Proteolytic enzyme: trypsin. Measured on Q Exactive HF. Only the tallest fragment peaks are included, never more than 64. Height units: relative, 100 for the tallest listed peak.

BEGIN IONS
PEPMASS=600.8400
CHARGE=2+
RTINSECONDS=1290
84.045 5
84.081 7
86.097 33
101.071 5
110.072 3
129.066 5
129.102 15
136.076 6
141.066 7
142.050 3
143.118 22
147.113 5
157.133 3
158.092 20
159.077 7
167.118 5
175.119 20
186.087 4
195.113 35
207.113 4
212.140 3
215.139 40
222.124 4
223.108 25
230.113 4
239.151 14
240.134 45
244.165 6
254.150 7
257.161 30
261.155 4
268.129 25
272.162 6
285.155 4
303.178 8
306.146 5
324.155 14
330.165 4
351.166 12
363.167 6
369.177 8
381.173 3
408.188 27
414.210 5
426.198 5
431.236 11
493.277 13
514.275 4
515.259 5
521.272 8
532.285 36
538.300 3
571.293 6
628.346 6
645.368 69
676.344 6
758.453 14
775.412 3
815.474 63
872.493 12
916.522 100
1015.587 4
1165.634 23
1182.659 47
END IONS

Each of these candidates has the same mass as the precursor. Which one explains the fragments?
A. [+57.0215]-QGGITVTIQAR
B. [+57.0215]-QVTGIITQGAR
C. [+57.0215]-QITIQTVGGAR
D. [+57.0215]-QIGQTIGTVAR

[+57.0215]-QVTGIITQGAR (B). The counts of b and y ions that match are 3 for A, 11 for B, 4 for C and 3 for D.

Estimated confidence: probable
Annotated peaks:
ion	m/z
y9	916.52
y6	645.37
y8	815.47
int. IT	215.14
y5	532.29
immonium L/I	86.10
a2	257.16
b2-17	268.13
y1	175.12
a1	158.09
y7	758.45
y4	431.24
b3-17	369.18
y3	303.18
int. TGI-18	254.15
int. TG-18	141.07
int. TG	159.08
y6-17	628.35
int. TGI	272.16
b4-17	426.20
y4-17	414.21
y5-17	515.26
int. GA	129.07
immonium Q-17	84.05
immonium Q	101.07
b2	285.16
y10	1015.59
b1	186.09
int. TQ	230.11
y5-18	514.28
b5-18	538.30